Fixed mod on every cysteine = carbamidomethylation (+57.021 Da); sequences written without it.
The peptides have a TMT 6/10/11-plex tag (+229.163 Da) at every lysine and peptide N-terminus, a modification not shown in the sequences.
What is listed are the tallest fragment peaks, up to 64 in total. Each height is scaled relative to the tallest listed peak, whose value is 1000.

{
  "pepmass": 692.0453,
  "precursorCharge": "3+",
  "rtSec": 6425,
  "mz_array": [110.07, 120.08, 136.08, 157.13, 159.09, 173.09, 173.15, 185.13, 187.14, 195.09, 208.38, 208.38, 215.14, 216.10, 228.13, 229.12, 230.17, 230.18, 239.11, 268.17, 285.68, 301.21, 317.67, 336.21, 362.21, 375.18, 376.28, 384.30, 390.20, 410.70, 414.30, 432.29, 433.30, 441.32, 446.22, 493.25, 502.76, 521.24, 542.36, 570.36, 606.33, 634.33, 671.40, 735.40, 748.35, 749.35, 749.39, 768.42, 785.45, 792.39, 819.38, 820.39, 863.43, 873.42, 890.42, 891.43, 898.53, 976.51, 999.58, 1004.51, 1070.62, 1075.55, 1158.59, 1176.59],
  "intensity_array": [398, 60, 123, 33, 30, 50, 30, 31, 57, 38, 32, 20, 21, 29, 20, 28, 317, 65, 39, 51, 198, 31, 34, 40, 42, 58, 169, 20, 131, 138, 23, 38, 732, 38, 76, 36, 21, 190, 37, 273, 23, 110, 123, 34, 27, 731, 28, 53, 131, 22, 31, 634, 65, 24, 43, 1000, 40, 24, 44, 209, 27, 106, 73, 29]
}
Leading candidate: CMLDAALATLNTHGK (99%)
PTMs: only the fixed ones
Precursor mass error: +1.2 ppm
Share of listed intensity explained: 85%
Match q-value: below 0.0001
From protein: Stalled ribosome sensor GCN1 (GCN1, Q92616)
Position in protein: 1275-1289
Species: Homo sapiens
Order taken from the database: none
Interpreted peaks:
891.43 → b6
433.30 → y2
749.35 → b4
820.39 → b5
110.07 → Imm-H
230.17 → cleaved tag
570.36 → y3
1004.51 → b7
285.68 → y3++
521.24 → b2
376.28 → y1
390.20 → b1
785.45 → y5
671.40 → y4
634.33 → b3
1075.55 → b8
1158.59 → b9-H2O
863.43 → a6
187.14 → int TL-CO
768.42 → y5-NH3
173.09 → int AT
999.58 → y7
362.21 → a1
898.53 → y6
336.21 → y4++
239.11 → int TH
195.09 → int HG
493.25 → a2
157.13 → int AL-CO
185.13 → int AL
216.10 → int NT
1176.59 → b9
229.12 → int LD
1070.62 → y8
976.51 → a7
873.42 → b6-H2O
606.33 → a3
792.39 → a5
215.14 → int TL
228.13 → int LN

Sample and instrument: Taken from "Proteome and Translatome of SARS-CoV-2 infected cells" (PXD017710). The sample was obtained from Homo sapiens. Recorded for this sample: run type: fraction series; material: cells; fraction: 7. Enzymatic digestion was performed using trypsin. Data were collected with HCD fragmentation on Q Exactive HF.